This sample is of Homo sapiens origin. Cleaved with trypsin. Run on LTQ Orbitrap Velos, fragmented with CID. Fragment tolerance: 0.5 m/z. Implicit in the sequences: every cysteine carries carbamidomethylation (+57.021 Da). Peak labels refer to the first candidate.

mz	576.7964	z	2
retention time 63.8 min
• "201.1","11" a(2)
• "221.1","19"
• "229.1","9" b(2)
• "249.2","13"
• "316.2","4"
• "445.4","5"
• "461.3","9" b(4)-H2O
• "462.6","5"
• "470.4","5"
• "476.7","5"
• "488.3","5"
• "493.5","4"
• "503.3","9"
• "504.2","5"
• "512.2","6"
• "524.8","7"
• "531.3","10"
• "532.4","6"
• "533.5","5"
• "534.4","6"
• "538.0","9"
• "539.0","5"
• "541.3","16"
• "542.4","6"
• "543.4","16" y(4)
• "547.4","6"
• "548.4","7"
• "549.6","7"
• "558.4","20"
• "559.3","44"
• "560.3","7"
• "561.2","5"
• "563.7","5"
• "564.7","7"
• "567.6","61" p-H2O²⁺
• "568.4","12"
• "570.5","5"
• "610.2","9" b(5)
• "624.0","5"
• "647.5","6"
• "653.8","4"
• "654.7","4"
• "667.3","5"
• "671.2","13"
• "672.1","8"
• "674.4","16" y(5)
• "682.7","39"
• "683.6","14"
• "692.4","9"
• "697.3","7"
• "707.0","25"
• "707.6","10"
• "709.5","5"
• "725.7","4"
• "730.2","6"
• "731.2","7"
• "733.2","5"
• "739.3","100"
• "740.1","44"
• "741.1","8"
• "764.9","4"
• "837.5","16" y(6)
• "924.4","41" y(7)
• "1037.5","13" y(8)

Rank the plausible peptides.
* DLSYMPIWK - high, 99%

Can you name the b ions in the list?
b2 and b5.

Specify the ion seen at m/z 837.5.
Ion: y(6). m/z: 837.5. Corresponds to the last 6 residues (YMPIWK), charge 1+.

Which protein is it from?
Receptor tyrosine-protein kinase erbB-2 (ERBB2, P04626), residues 607 to 615.